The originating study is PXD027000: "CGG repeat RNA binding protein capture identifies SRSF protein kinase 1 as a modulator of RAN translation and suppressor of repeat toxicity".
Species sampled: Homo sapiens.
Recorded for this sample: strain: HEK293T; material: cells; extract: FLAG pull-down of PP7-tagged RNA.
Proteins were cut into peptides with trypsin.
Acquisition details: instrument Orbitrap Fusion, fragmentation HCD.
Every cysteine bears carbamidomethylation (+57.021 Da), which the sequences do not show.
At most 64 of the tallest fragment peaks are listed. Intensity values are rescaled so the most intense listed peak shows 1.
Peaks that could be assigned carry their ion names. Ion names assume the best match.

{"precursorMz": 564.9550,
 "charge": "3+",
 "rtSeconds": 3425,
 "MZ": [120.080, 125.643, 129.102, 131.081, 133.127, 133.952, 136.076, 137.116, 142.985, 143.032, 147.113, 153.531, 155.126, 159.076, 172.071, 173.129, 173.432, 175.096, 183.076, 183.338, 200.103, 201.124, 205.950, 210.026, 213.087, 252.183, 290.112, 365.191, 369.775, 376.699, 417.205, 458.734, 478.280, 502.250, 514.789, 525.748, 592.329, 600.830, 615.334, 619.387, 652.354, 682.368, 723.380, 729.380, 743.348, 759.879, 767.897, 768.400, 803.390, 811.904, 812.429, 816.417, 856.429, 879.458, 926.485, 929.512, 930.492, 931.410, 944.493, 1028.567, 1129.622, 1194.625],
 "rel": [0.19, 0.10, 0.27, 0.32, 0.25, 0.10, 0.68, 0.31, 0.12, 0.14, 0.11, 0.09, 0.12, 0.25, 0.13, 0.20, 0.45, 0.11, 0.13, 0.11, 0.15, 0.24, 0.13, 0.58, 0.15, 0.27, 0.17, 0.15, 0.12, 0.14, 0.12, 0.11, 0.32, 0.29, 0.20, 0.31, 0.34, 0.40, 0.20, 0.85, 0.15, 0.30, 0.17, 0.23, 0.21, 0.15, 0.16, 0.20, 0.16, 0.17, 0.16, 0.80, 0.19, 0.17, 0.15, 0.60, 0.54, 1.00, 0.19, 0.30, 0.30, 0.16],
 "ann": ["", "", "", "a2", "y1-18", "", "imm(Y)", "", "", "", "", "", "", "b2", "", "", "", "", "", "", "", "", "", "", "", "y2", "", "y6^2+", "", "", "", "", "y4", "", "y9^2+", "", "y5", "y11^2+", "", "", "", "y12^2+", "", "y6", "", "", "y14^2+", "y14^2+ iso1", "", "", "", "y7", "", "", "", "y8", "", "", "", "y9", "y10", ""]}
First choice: ASGNYATVISHNPETK[Label:2H(4)] (near certain, 99%)
Mods: a SILAC label on K16 | Calculated mass: 1691.8417 Da | Precursor error: +0.9 ppm | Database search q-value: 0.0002 | Protein: Large ribosomal subunit protein uL2 (RPL8, P62917) | Protein positions: 129-144 | Residues the ladder does not order: A1-S2, G3-N4, P13-E14, T15-K16